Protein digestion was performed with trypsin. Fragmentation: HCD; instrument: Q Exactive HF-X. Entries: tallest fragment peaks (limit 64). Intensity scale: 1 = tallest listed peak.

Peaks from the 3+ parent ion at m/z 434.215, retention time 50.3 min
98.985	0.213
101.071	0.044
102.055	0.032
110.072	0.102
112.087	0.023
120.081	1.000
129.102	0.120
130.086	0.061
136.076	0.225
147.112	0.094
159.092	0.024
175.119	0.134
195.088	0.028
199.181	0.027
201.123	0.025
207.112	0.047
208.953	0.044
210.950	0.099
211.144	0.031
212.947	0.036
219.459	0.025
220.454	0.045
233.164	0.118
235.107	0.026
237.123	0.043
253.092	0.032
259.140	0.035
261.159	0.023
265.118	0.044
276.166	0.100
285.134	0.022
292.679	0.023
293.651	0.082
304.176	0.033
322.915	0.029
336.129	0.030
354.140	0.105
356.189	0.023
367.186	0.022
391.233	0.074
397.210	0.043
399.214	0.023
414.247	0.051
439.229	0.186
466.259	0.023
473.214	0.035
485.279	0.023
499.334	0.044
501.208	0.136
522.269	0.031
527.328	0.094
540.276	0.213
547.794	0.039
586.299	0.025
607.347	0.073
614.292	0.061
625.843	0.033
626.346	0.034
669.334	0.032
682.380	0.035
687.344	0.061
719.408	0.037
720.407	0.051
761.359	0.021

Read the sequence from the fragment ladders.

Precursor: m/z 434.215; charge: 3+; neutral mass: 1299.623 Da.

y series, read from the C-terminus, beginning at water plus a proton (19.018):
y1 175.119: +156.101 = R
y2 276.166: +101.047 = T
y3 439.229: +163.063 = Y
y4 540.276: +101.047 = T
y5 687.344: +147.068 = F
MH+ - last y ion: 613.29 = residues not identified by this step

Take a proton (1.007) as the start and read the b series from the N-terminus:
b? 354.140: +353.133 = residues not identified by this step
b? 501.208: +147.068 = F
b? 614.292: +113.084 = L/I
b? 761.359: +147.067 = F

These singly charged ions give only part of the sequence: [gap 353.133]FLFTYTR. Mass does not tell L from I, so L stands for either.

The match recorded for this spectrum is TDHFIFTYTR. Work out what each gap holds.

Gap 353.133 -> TDH (353.134)
Whole peptide: calculated 1299.625 Da, measured 1299.623.

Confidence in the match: 99%
Explained peaks:
- 120.08: immonium F
- 136.08: immonium Y
- 540.28: y4+
- 439.23: y3+
- 501.21: b4+
- 175.12: y1+
- 233.16: int(FI-CO)
- 354.14: b3+
- 110.07: immonium H
- 276.17: y2+
- 614.29: b5+
- 687.34: y5+
- 265.12: int(TY)
- 237.12: int(TY-CO)
- 473.21: a4+
- 259.14: y2-NH3+
- 669.33: y5-H2O+
- 253.09: int(DH)
- 522.27: y4-H2O+
- 336.13: b3-H2O+
- 586.30: a5+
- 261.16: int(FI)
- 112.09: immonium R-NH3
- 285.13: int(HF)
- 761.36: b6+